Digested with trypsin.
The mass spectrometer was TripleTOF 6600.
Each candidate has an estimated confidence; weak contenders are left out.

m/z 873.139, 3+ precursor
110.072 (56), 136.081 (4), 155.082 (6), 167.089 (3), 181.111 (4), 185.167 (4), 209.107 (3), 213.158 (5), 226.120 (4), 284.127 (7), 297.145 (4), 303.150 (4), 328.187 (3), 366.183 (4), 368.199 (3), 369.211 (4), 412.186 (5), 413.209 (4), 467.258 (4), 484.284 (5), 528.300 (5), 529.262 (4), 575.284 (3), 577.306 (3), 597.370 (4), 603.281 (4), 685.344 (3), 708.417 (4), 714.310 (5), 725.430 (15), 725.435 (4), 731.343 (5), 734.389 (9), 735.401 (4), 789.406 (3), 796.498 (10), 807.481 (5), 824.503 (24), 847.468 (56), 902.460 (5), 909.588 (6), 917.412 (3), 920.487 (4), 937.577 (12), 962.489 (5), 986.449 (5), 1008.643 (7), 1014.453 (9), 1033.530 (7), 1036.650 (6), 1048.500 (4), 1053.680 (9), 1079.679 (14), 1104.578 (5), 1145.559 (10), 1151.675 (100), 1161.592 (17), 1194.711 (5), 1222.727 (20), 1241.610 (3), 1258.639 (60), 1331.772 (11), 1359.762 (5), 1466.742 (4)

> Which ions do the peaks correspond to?
528.300 [y5]; 847.468 [y7 +YR]; 962.489 [y8 +D]; 1033.530 [y9 +A]; 1104.578 [y10 +A]; 1161.592 [y11 +G]; 1258.639 [y12 +P]; 1466.742 [y14 +AH]; 213.158 [b2 +VL]; 328.187 [b3 +D]; 484.284 [b4 +R]; 597.370 [b5 +I]; 725.430 [b6 +Q]; 824.503 [b7 +V]; 937.577 [b8 +L]; 1036.650 [b9 +V]; 1151.675 [b10 +D]; 1222.727 [b11 +A]; 1359.762 [b12 +H]; 1241.610 [y12-NH3]; 467.258 [b4-NH3]; 708.417 [b6-NH3]; 807.481 [b7-NH3]; 185.167 [a2]; 796.498 [a7]; 909.588 [a8]; 1194.711 [a11]; 1331.772 [a12]; 155.082 [int(PG)]; 226.120 [int(PGA)]; 110.072 [imm. H]

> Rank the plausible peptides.
VLDRIQVLVDAHPGAADYRPGEIL
Conf.: secure

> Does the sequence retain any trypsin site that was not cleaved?
1 altogether: after R4.

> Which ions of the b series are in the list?
b2, b3, b4, b5, b6, b7, b8, b9, b10, b11 and b12.

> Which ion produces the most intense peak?
The peak at m/z 1151.675 is b10: the first 10 residues (VLDRIQVLVD), charge 1+.